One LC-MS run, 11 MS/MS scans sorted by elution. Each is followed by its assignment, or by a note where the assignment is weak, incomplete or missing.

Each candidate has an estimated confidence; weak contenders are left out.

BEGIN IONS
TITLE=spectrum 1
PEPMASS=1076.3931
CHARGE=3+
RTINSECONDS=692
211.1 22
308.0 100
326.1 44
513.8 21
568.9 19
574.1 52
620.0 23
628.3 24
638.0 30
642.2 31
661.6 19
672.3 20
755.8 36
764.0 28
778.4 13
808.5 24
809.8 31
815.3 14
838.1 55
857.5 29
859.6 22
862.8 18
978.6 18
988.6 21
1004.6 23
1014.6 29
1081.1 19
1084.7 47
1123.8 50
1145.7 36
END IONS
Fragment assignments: none made
Match: unassigned

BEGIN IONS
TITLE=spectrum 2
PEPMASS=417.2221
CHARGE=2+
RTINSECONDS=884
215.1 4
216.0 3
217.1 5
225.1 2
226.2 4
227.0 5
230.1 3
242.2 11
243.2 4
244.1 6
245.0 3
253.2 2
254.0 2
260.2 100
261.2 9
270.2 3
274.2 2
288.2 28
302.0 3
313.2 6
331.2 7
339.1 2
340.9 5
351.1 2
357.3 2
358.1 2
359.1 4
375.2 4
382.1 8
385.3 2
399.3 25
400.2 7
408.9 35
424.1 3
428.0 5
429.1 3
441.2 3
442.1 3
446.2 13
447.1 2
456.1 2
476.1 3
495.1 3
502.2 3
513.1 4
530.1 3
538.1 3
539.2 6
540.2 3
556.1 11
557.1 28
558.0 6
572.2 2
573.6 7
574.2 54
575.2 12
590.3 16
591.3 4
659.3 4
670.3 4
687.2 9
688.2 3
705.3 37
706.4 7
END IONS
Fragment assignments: y2 +IK (260.2) | y3 +D (375.2) | y4 +T (476.1) | y5 +N (590.3) | y6 +D (705.3) | b2 +KD (244.1) | b5 +NTD (574.2) | b6 +I (687.2) | y2-H2O (242.2) | b2-H2O (226.2) | b2-NH3 (227.0) | b4-H2O (441.2) | b5-H2O (556.1) | b6-NH3 (670.3) | b5 M+1 (575.2) | y5 M+1 (591.3) | y6 M+1 (706.4)
Match: KDNTDIK - 95%
Mods: none | Chemical formula: C34H60N10O14 | Calculated mass: 832.4290 Da | Source protein: Probable amino-acid-binding protein YxeM (yxeM, P54952) | Position in protein: 126-132 | Residues the ladder does not order: none

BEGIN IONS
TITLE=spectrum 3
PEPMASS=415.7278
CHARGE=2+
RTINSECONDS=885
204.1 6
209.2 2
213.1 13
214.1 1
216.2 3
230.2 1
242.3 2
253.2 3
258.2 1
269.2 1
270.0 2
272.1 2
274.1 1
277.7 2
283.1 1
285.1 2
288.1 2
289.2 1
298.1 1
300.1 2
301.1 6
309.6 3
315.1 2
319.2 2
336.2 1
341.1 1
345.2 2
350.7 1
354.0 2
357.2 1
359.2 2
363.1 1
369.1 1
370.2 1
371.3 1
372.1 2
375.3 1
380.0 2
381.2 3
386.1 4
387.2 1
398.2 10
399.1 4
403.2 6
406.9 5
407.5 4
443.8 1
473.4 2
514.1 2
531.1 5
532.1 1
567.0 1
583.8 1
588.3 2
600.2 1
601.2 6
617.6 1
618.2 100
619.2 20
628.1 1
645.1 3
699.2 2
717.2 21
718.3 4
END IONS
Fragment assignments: y3 +NNR (403.2) | y5 +SQ (618.2) | y6 +V (717.2) | y6^2+ (359.2) | b2 +IV (213.1) | y3-NH3 (386.1) | y5-NH3 (601.2) | y6-H2O (699.2) | y3-NH3 M+1 (387.2) | y5 M+1 (619.2) | y6 M+1 (718.3)
Match: IVSQNNR - 90%
Mods: none | Chemical formula: C33H59N13O12 | Calculated mass: 829.4406 Da | Source protein: Plipastatin synthase subunit C (ppsC, P39847) | Position in protein: 449-455 | Residues the ladder does not order: S3-Q4, N5-R7

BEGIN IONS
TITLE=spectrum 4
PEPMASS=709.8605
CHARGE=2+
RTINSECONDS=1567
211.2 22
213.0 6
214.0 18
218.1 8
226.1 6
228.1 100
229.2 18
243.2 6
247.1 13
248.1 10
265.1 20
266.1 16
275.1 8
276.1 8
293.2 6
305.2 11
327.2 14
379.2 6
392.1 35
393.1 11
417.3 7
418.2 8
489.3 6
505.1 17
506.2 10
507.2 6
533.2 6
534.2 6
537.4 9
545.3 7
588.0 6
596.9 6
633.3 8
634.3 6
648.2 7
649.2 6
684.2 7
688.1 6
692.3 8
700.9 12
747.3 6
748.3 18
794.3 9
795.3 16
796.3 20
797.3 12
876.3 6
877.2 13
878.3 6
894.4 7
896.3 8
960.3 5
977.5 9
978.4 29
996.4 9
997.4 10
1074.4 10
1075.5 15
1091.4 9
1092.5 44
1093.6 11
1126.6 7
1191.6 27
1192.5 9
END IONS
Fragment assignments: none made
Match: no reliable match

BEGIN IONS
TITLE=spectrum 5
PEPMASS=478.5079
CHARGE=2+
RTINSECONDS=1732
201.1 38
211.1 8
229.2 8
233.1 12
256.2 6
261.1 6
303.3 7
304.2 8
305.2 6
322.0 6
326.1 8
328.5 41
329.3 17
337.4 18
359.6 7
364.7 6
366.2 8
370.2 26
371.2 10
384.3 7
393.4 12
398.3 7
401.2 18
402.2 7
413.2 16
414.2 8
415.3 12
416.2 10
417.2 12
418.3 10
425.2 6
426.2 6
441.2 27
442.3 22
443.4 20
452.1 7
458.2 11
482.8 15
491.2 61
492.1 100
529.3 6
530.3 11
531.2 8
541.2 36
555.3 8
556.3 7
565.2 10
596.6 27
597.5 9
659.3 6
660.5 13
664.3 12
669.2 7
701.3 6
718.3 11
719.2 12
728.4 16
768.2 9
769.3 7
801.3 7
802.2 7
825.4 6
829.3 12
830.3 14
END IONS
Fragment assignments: none made
Match: unknown

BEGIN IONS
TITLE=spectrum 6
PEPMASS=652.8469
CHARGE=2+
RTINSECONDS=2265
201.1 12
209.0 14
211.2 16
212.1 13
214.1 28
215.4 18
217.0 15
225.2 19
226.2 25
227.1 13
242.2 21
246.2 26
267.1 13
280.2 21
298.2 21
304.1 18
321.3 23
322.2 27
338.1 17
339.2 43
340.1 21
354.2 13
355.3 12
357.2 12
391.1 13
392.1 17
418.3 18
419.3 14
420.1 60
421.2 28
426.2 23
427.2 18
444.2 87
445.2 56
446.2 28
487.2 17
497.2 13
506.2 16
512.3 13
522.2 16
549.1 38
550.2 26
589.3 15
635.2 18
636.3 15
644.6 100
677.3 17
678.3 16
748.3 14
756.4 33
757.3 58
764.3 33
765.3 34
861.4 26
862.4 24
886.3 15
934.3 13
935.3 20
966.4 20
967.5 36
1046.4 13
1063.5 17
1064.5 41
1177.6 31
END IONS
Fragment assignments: y2 +YR (338.1) | y5 +PIE (677.3) | y5^2+ (339.2) | y6 +S (764.3) | y9 +EGI (1063.5) | b2 +QI (242.2) | b9 (967.5) | b2-NH3 (225.2) | b3-NH3 (354.2) | a2 (214.1)
Match: QIEGISPIEYR - 45%

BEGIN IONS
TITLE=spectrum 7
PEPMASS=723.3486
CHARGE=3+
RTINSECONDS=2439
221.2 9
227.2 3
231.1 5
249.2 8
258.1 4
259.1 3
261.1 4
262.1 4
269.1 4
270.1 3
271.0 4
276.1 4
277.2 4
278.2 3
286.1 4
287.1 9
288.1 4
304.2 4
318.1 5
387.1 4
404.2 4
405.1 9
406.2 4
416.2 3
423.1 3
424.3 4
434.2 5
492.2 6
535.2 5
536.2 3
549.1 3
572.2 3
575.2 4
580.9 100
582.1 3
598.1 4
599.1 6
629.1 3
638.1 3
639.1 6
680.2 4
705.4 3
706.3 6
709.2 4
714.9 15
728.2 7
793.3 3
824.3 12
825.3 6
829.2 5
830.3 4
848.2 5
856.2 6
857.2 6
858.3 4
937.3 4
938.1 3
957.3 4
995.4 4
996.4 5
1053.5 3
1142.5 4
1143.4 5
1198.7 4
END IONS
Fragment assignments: y2 +EK (276.1) | y3 +E (405.1) | y5 +FS (639.1) | y7 +GQ (824.3) | y3-H2O (387.1) | y7 M+1 (825.3)
Match: HKEPEVSFNYLGQFSEEK - 85%
Mods: none | Chemical formula: C98H142N24O32 | Calculated mass: 2167.0222 Da | Source protein: Plipastatin synthase subunit A (ppsA, P39845) | Position in protein: 2441-2458 | Residues the ladder does not order: H1-L11, G12-Q13, F14-S15, E17-K18

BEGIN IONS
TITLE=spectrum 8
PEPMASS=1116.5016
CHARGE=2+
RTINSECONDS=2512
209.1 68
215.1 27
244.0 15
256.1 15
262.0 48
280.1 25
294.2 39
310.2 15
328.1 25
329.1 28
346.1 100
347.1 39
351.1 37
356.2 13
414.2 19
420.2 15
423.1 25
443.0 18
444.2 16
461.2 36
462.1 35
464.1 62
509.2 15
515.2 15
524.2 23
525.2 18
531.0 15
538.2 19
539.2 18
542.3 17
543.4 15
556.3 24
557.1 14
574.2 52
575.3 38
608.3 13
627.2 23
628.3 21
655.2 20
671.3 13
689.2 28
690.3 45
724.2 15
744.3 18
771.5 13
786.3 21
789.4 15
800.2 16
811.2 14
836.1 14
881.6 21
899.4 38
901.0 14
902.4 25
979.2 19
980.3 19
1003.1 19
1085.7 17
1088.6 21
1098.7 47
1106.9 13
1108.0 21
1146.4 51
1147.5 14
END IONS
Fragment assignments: none made
Match: no confident match

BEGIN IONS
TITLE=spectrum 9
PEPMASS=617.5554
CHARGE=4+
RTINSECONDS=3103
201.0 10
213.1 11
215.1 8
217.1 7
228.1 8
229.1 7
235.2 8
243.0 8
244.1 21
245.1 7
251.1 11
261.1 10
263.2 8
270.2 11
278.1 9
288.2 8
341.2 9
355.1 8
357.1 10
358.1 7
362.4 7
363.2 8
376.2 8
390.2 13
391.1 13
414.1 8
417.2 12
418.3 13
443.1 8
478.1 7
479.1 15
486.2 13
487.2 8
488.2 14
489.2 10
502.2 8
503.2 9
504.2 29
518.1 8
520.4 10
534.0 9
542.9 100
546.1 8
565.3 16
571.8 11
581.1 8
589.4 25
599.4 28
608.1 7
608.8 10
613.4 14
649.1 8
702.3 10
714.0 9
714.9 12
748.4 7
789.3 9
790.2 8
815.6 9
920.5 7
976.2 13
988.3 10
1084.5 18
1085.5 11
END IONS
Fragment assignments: y4 (418.3) | y5 +F (565.3) | y6 +H (702.3) | y7 +L (815.6) | y10 +PGD (1084.5) | y10^2+ (542.9) | y11^2+ +I (599.4) | b4 (503.2) | b2-NH3 (243.0) | b4-NH3 (486.2) | b3-H2O or b6-H2O^2+ (357.1) | prec-H2O^4+ (613.4) | y10 M+1 (1085.5)
Match: QMDKLDFDYGGIPGDLHFGLTK - 90%
Mods: none | Chemical formula: C112H167N27O34S | Calculated mass: 2466.1889 Da | Source protein: Putative metal-sulfur cluster biosynthesis proteins YuaD (yuaD, O32079) | Position in protein: 24-45 | Residues the ladder does not order: Q1-K4, L5-G11, P13-D15, G19-K22

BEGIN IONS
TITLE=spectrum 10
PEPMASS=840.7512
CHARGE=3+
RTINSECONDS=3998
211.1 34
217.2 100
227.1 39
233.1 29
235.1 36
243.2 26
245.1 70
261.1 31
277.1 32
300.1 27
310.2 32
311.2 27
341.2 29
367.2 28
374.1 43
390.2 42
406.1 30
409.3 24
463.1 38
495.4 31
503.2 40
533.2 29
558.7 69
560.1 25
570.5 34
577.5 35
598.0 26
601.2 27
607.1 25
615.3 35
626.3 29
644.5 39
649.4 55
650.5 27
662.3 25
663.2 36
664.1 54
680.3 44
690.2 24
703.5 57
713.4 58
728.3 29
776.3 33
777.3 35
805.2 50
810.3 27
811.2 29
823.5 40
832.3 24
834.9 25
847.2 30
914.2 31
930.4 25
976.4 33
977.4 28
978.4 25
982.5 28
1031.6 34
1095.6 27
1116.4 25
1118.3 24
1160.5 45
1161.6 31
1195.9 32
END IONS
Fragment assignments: none made
Match: no peptide assigned

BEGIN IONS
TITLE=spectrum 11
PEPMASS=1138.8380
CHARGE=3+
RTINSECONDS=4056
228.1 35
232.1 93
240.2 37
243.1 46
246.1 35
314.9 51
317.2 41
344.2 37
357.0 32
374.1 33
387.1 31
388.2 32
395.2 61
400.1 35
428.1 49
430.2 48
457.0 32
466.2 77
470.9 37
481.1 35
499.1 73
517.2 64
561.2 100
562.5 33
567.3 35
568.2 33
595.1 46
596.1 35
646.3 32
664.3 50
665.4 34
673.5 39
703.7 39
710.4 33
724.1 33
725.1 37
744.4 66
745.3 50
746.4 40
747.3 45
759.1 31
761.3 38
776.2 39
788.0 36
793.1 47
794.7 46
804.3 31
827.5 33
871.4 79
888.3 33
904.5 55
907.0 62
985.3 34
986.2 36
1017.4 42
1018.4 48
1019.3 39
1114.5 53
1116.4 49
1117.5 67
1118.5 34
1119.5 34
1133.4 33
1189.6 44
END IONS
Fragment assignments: y2 +GR (232.1) | y3 +Y (395.2) | y4 +A (466.2) | y7 +FEE (871.4) | y8 +N (985.3) | y9 +E (1114.5) | b5 (517.2) | b6 +F (664.3)
Match: EMGQAFEPLDTWSVYMLTSNENFEEAYGR - 90%
Mods: none | Chemical formula: C151H216N36O51S2 | Calculated mass: 3413.4857 Da | Source protein: Putative RNA methyltransferase YpsC (ypsC, P50840) | Position in protein: 323-351 | Residues the ladder does not order: E1-A5, E7-N20, F23-E25, G28-R29

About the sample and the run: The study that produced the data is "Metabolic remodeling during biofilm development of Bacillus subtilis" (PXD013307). The sample derives from Bacillus subtilis subsp. subtilis NCIB 3610 = ATCC 6051 = DSM 10. Sample conditions: strain: NCIB 3610; material: pellicle biofilm cells; time: 28 h. Enzymatic digestion was performed using trypsin. How were the ions fragmented? By HCD. Fragment m/z values are accurate only to about 0.5.